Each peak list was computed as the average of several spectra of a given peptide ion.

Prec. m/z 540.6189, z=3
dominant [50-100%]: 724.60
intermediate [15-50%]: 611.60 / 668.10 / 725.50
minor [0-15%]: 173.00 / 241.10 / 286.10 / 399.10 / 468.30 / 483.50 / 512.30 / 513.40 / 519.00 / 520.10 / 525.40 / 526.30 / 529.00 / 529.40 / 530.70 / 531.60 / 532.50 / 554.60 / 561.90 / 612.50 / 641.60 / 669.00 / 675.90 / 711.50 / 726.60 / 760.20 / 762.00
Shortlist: {"TALINATGEEVAM[Oxidation]RK": "99%"}
Molecular formula: C67H118N20O24S
Calculated mass: 1618.8349 Da
Intensity explained: 75%
Bonds covered: 5 of 14
Organism: Rattus norvegicus
Order not fixed by the main ion series: N5-A6, T7-K15
What each peak is:
  173.00 b2
  483.50 y13+++
  519.00 y9++
  611.60 y11++
  668.10 y12++
  724.60 y13++
  760.20 y14++

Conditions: Sample origin: Rattus norvegicus. Spectra were acquired by CID fragmentation. The fragment scans are low resolution (about ±0.5 m/z).